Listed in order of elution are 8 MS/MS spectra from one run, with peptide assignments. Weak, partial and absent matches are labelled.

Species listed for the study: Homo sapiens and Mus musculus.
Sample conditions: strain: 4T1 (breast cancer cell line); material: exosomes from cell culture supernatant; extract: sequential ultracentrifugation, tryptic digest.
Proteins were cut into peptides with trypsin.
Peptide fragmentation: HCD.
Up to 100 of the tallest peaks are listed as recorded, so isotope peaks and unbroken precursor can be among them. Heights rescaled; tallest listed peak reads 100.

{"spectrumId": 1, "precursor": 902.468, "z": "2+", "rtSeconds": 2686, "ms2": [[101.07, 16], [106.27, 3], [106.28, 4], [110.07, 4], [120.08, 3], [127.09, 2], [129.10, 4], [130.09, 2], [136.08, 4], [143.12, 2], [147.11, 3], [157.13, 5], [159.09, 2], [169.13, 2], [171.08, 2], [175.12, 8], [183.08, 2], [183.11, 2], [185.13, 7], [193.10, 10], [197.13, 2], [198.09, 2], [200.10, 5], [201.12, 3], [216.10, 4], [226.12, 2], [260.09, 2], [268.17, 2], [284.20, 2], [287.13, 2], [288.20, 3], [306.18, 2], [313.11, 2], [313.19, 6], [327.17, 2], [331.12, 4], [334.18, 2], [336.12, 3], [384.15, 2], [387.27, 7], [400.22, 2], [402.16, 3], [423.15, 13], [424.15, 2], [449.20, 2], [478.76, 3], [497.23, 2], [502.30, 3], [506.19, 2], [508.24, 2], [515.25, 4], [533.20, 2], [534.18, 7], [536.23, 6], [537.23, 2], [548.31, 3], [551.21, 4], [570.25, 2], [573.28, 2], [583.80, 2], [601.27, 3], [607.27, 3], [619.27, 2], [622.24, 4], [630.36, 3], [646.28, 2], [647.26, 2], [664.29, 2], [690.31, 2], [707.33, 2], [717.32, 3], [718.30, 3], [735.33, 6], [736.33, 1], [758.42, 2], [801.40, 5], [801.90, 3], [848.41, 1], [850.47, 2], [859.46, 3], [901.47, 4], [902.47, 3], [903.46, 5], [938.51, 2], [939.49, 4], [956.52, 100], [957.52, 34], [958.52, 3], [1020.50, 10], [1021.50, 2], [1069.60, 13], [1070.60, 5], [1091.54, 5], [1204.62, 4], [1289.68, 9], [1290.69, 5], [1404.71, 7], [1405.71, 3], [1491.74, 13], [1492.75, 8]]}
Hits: no confident match

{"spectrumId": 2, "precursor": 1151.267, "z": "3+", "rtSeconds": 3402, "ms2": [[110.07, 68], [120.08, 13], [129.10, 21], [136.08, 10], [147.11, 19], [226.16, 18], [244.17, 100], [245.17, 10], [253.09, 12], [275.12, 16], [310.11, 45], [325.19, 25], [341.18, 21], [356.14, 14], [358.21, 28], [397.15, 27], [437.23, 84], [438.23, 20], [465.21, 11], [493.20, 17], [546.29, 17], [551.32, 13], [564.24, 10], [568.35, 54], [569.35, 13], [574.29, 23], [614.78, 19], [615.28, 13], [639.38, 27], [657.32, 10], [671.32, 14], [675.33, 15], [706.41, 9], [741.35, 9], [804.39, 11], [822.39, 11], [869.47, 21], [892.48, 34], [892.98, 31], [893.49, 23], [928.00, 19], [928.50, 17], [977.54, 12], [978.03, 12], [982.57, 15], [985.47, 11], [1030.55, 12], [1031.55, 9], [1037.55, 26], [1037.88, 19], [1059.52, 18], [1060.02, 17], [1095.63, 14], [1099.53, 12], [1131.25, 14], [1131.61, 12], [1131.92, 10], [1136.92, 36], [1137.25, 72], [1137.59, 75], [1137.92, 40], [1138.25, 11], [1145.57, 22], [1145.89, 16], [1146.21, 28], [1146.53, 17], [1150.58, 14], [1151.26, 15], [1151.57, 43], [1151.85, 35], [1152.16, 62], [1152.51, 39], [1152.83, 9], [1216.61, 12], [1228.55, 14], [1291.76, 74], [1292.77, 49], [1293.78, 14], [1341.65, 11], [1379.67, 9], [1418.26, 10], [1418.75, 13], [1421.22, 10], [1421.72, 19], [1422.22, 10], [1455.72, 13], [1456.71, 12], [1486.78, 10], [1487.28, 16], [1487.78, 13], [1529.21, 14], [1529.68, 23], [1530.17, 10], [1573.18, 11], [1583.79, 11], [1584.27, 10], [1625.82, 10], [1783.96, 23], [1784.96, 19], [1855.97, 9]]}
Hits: {"IWHHTFYNELR[+0.9840]VAPEEHPVLLTEAPLNPK": 0.99}
Modified residues: citrullination on R11
Peaks accounted for: 110.07 = imm H, 120.08 = imm F, 129.10 = y(1)-H2O, 136.08 = imm Y, 147.11 = y(1), 226.16 = y(2)-H2O, 244.17 = y(2), 245.17 = y(2)+i, 275.12 = internal-HH, 325.19 = internal-PLN, 341.18 = y(3)-NH3, 356.14 = internal-PEE, 358.21 = y(3), 437.23 = b(3), 438.23 = b(3)+i, 493.20 = internal-PEEH, 546.29 = a(4), 551.32 = y(5)-NH3, 568.35 = y(5), 569.35 = y(5)+i, 574.29 = b(4), 614.78 = b(9)^2, 615.28 = b(9)^2+i, 639.38 = y(6), 657.32 = b(5)-H2O, 671.32 = b(10)^2, 675.33 = b(5), 741.35 = b(11)-NH3^2, 804.39 = b(6)-H2O, 869.47 = y(8), 892.48 = y(16)^2, 892.98 = y(16)^2+i, 893.49 = y(16)^2+2i, 928.00 = y(17)^2, 928.50 = y(17)^2+i, 977.54 = y(18)^2, 982.57 = y(9), 985.47 = b(7), 1095.63 = y(10), 1151.26 = precursor^3, 1228.55 = b(9), 1291.76 = y(12), 1292.77 = y(12)+i, 1293.78 = y(12)+2i, 1341.65 = b(10), 1783.96 = y(16), 1784.96 = y(16)+i

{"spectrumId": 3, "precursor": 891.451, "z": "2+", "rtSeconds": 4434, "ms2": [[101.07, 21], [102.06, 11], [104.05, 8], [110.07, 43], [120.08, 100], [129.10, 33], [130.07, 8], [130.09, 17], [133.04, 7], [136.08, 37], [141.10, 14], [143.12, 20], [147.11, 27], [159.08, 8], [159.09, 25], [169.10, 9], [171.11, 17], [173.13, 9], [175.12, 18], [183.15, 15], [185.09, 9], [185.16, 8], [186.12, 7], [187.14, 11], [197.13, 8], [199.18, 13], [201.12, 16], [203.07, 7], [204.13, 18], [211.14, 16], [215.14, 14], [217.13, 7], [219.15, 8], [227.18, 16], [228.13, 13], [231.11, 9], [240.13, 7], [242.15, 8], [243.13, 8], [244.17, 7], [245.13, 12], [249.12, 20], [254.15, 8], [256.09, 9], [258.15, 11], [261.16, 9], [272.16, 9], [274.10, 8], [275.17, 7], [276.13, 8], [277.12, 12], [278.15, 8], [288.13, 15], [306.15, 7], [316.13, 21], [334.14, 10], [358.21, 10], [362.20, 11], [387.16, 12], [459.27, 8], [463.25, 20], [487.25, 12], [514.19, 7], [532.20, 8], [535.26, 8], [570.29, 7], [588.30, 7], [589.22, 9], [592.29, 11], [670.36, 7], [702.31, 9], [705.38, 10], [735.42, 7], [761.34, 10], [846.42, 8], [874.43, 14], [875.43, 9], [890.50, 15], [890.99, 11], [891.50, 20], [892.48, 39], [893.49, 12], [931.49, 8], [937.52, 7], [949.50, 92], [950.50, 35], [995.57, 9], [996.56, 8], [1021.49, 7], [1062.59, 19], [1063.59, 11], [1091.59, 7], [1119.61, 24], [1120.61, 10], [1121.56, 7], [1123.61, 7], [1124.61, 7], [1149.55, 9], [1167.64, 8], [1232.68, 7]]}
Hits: no peptide assigned

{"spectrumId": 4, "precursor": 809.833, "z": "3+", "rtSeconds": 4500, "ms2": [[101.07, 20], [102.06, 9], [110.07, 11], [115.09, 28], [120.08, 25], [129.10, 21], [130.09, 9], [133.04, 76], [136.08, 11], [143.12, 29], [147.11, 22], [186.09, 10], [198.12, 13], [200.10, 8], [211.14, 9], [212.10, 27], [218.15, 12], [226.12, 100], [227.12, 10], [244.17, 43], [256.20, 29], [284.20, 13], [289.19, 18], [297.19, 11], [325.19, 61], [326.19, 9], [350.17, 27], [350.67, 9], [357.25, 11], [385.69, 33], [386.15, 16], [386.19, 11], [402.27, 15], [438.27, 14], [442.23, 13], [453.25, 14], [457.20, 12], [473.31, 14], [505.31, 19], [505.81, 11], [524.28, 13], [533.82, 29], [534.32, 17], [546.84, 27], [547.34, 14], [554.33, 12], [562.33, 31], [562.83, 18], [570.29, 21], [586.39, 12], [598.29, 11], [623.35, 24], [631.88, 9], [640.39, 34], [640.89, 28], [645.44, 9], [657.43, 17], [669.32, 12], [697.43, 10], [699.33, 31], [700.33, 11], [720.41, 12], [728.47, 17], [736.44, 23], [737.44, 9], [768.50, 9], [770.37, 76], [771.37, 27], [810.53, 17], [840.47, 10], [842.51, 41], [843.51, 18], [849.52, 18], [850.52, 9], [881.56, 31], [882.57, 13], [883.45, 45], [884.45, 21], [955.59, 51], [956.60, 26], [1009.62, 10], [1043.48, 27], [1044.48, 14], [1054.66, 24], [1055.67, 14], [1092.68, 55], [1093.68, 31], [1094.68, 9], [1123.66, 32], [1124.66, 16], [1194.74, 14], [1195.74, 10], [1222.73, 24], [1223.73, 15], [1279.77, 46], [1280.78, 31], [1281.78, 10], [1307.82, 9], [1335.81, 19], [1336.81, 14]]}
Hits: {"[+57.0215]-LLGRVTIAQGGVLPNIQAVLLPK": 0.35}
Peaks accounted for: 101.07 = imm Q, 129.10 = y(1)-H2O, 130.09 = y(1)-NH3, 143.12 = a(1), 147.11 = y(1), 244.17 = y(2), 256.20 = a(2), 284.20 = b(2), 325.19 = internal-LPN, 326.19 = internal-LPN+i, 357.25 = y(3), 438.27 = internal-LPNI, 453.25 = internal-PNIQ, 505.31 = b(9)^2, 505.81 = b(9)^2+i, 524.28 = internal-PNIQA, 533.82 = b(10)^2, 534.32 = b(10)^2+i, 546.84 = y(10)^2, 547.34 = y(10)^2+i, 562.33 = b(11)^2, 562.83 = b(11)^2+i, 623.35 = internal-PNIQAV, 697.43 = b(6), 768.50 = y(7), 881.56 = b(8), 882.57 = b(8)+i, 1009.62 = b(9), 1092.68 = y(10), 1093.68 = y(10)+i, 1094.68 = y(10)+2i, 1123.66 = b(11), 1124.66 = b(11)+i, 1194.74 = a(12), 1195.74 = a(12)+i, 1222.73 = b(12), 1223.73 = b(12)+i, 1307.82 = a(13), 1335.81 = b(13), 1336.81 = b(13)+i

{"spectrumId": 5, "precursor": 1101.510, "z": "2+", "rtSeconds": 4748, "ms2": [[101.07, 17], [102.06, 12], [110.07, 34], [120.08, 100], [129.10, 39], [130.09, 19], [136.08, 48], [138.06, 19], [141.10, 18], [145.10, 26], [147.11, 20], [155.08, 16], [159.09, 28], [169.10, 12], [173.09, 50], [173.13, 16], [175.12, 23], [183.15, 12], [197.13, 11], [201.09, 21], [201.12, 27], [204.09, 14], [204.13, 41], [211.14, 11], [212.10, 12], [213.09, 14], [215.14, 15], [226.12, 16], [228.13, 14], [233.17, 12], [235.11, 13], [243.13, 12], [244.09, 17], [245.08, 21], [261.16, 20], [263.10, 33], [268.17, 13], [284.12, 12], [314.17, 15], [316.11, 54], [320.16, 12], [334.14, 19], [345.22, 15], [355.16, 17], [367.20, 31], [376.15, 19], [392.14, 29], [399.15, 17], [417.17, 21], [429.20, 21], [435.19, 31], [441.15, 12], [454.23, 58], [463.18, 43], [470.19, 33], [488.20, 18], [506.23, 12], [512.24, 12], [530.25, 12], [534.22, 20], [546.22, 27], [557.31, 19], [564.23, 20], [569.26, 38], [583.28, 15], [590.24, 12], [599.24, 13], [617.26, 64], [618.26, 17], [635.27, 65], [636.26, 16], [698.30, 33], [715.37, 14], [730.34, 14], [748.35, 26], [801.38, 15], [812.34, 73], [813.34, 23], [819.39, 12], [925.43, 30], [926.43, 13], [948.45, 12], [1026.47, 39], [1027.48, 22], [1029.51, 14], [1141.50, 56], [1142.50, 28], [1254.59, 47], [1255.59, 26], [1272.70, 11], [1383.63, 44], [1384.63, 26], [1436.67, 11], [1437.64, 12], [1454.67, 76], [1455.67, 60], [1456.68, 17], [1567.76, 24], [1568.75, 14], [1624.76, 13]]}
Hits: no peptide assigned

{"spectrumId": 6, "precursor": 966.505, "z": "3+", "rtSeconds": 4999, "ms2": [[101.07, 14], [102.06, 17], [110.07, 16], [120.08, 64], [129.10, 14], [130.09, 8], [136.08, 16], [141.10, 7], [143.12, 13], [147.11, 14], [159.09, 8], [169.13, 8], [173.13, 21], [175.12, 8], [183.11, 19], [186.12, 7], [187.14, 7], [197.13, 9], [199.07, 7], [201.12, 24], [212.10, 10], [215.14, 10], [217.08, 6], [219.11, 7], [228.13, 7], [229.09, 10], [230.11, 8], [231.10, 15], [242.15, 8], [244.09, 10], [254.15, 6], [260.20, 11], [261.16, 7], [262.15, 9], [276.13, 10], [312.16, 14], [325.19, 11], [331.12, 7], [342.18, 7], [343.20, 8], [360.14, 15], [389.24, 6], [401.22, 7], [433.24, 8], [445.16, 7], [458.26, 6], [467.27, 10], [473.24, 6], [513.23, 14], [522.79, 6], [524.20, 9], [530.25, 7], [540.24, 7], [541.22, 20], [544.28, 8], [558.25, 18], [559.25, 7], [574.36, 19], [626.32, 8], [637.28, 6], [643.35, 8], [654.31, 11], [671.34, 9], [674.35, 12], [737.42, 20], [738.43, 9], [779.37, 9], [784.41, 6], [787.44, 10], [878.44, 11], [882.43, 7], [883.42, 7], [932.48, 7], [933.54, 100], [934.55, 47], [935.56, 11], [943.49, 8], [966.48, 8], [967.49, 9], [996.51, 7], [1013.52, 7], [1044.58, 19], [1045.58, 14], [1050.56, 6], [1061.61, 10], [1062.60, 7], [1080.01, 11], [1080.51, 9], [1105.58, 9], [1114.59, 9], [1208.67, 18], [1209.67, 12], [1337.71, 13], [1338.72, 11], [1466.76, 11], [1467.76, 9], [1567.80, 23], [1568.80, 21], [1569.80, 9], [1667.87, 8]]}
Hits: {"LSENNIQTIFAVTEEFQPVYK[+57.0215]ELK": 0.85}
Modified residues: carbamidomethylation on K21
Peaks accounted for: 101.07 = imm Q, 102.06 = imm E, 120.08 = imm F, 129.10 = y(1)-H2O, 130.09 = y(1)-NH3, 136.08 = imm Y, 147.11 = y(1), 169.13 = internal-PV-CO, 173.13 = a(2), 183.11 = b(2)-H2O, 187.14 = internal-TI-CO, 197.13 = internal-PV, 199.07 = internal-SE-H2O, 201.12 = b(2), 212.10 = internal-QT-H2O, 215.14 = internal-TI, 217.08 = internal-SE, 219.11 = internal-FA, 228.13 = internal-NI, 229.09 = internal-NN, 230.11 = internal-QT, 231.10 = internal-TE, 242.15 = internal-IQ, 244.09 = internal-EN, 260.20 = y(2), 261.16 = internal-IF, 276.13 = internal-FQ, 312.16 = b(3)-H2O, 325.19 = internal-QPV, 331.12 = internal-SEN, 342.18 = internal-NNI, 343.20 = internal-IQT, 360.14 = internal-TEE, 389.24 = y(3), 433.24 = internal-TIFA, 458.26 = y(7)-H2O^2, 467.27 = y(7)^2, 522.79 = y(8)-NH3^2, 540.24 = b(5)-H2O, 541.22 = b(5)-NH3, 558.25 = b(5), 559.25 = b(5)+i, 574.36 = y(4), 654.31 = b(6)-NH3, 671.34 = b(6), 674.35 = internal-PVYK[+57.0215]E, 737.42 = y(5), 738.43 = y(5)+i, 784.41 = y(12)^2, 882.43 = b(8)-H2O, 883.42 = b(8)-NH3, 933.54 = y(7), 934.55 = y(7)+i, 935.56 = y(7)+2i, 996.51 = b(9)-NH3, 1013.52 = b(9), 1044.58 = y(8)-NH3, 1045.58 = y(8)-NH3+i, 1061.61 = y(8), 1105.58 = y(18)-NH3^2, 1208.67 = y(9), 1209.67 = y(9)+i, 1337.71 = y(10), 1466.76 = y(11), 1467.76 = y(11)+i, 1567.80 = y(12), 1568.80 = y(12)+i, 1569.80 = y(12)+2i

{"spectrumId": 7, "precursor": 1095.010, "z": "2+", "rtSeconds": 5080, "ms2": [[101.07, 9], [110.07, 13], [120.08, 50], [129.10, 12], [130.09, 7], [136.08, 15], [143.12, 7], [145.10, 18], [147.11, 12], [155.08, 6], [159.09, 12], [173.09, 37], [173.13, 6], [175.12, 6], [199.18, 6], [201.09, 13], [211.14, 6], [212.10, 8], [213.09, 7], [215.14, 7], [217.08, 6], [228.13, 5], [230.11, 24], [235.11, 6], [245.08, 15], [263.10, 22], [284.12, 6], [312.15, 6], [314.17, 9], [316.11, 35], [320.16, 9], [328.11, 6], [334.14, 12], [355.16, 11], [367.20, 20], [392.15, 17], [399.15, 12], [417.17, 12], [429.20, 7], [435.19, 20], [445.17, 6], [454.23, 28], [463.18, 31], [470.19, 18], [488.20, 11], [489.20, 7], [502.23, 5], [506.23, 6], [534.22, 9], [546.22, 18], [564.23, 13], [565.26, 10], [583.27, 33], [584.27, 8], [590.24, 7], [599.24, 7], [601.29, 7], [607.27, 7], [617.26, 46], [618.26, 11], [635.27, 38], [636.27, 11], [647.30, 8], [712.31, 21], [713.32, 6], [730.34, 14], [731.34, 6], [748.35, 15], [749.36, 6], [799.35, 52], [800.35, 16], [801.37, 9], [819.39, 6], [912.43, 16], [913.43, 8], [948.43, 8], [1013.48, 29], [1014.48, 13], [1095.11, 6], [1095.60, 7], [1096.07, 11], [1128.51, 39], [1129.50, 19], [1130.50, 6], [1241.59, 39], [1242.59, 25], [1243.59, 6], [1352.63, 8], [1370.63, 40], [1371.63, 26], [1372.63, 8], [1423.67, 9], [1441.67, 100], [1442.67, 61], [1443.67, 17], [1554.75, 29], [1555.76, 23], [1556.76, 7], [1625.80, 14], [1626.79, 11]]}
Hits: no confident match

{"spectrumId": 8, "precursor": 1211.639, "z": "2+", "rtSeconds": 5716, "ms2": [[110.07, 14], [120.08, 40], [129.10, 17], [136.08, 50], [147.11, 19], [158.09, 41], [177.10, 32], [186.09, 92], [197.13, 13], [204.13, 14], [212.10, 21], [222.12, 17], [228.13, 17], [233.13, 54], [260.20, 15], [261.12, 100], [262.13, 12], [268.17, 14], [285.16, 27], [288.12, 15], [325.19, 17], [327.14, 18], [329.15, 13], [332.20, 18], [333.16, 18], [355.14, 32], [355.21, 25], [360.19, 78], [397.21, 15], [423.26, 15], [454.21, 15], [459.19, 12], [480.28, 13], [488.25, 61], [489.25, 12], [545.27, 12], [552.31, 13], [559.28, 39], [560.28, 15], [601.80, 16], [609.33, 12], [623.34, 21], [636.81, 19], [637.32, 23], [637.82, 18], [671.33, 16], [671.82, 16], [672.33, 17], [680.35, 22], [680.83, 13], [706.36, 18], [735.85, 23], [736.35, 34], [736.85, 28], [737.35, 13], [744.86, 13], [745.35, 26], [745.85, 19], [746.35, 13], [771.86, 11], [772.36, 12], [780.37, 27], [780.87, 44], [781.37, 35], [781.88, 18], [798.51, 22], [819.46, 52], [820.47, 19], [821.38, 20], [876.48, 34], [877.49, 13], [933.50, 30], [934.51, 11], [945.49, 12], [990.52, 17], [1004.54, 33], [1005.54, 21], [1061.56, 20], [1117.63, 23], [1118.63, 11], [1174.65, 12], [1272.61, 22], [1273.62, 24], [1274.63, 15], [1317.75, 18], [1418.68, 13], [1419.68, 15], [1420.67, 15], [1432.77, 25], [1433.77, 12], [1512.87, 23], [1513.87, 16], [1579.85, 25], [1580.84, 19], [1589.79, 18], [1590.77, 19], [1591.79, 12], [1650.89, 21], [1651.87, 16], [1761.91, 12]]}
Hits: {"[+57.0215]-GAVPYVQAFDSLLANPVAEYLK": 0.70}
Peaks accounted for: 120.08 = imm F, 129.10 = y(1)-H2O, 136.08 = imm Y, 147.11 = y(1), 158.09 = a(2), 186.09 = b(2), 260.20 = y(2), 268.17 = internal-AVP, 285.16 = b(3), 360.19 = internal-VPY, 397.21 = internal-PVAE, 423.26 = y(3), 488.25 = internal-PYVQ, 489.25 = internal-PYVQ+i, 545.27 = b(5), 552.31 = y(4), 559.28 = internal-PYVQA, 623.34 = y(5), 706.36 = internal-PYVQAF, 819.46 = y(7), 820.47 = y(7)+i, 933.50 = y(8), 934.51 = y(8)+i, 990.52 = b(9), 1004.54 = y(9), 1005.54 = y(9)+i, 1117.63 = y(10), 1118.63 = y(10)+i, 1317.75 = y(12), 1432.77 = y(13), 1433.77 = y(13)+i, 1579.85 = y(14), 1580.84 = y(14)+i, 1650.89 = y(15), 1761.91 = y(16)-NH3